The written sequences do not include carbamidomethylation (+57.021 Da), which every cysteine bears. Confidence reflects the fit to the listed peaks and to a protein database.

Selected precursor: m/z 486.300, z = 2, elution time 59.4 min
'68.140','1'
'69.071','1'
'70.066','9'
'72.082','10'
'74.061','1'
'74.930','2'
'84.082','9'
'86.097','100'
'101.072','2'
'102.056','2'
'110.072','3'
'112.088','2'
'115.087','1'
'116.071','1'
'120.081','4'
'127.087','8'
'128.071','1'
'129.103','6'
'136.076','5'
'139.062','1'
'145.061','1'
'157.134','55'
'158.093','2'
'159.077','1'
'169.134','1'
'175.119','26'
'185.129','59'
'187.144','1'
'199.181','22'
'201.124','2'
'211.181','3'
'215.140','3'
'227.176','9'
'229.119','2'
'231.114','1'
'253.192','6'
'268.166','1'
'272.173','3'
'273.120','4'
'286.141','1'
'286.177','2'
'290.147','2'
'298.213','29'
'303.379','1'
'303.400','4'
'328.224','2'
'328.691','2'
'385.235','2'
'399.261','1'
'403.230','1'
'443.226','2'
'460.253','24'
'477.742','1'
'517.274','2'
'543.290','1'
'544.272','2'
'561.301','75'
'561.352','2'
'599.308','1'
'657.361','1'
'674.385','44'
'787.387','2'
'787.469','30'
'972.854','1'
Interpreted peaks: 74.06 = imm. T; 86.10 = imm. L/I; 112.09 = imm. R-NH3; 157.13 = a2; 158.09 = y1-NH3; 159.08 = int. TG; 175.12 = y1; 185.13 = b2; 187.14 = int. IT-CO; 199.18 = int. LL-CO; 201.12 = int. ID-CO; 215.14 = int. IT; 227.18 = int. LL; 229.12 = int. ID; 273.12 = y2-NH3; 286.14 = int. GID; 290.15 = y2; 298.21 = b3; 328.22 = int. LIT; 328.69 = y6-H2O++; 385.24 = y7-H2O++; 403.23 = y3; 443.23 = y4-NH3; 460.25 = y4; 543.29 = y5-H2O; 544.27 = y5-NH3; 561.30 = y5; 657.36 = y6-NH3; 674.39 = y6; 787.47 = y7
Peptide call: ALLITGIDR - 0.99
PTMs: none
Molecular formula: C43H78N12O13
Calculated mass: 970.5811 Da
Species: Methanococcus maripaludis
Observed mass: 970.585 Da
Peptide ends: one end was not made by the enzyme
Stretches of unproven order: A1-L2

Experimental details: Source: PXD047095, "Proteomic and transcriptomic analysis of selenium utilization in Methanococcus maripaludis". The biological source of the sample is Methanococcus maripaludis. The sample: strain: JJ (DSM 2067); genome: CP026606; material: cells; medium: McSe medium. Cleavage enzyme: trypsin. How were the spectra acquired? On Q Exactive, using HCD.